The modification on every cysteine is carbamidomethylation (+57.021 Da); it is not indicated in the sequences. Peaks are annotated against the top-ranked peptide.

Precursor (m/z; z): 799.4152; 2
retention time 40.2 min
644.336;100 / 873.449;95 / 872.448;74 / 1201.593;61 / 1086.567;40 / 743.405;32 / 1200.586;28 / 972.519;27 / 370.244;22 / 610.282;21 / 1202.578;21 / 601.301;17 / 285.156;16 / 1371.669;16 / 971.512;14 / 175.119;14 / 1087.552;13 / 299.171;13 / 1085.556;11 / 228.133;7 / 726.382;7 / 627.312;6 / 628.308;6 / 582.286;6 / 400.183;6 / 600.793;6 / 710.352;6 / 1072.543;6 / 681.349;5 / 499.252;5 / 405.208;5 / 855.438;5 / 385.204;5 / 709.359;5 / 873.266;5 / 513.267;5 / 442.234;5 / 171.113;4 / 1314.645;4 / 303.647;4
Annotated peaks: 175.12 (y1 +R) | 405.21 (y3 +TE) | 644.34 (y6 +PAA) | 743.41 (y7 +V) | 872.45 (y8 +E) | 971.51 (y9 +V) | 1085.56 (y10 +N) | 1200.59 (y11 +D) | 600.79 (y11^2) | 228.13 (b3 +AGV) | 285.16 (b4 +G) | 513.27 (b6 +LD) | 627.31 (b7 +N) | 726.38 (b8 +V) | 610.28 (b7-NH3) | 709.36 (b8-NH3) | 171.11 (int GL) | 400.18 (int GLDN)
Sequence: AGVGLDNVEVPAATER
How sure: very high, 99%
Modified residues: none
Intensity explained: 48%
Bond coverage: 10 of 15
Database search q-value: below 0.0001
Protein's organism: Amycolatopsis mediterranei

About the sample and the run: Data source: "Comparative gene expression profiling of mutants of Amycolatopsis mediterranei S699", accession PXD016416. Source species: Amycolatopsis mediterranei S699. Conditions of this sample: material: cells. enzyme=trypsin. Instrument used: Q Exactive.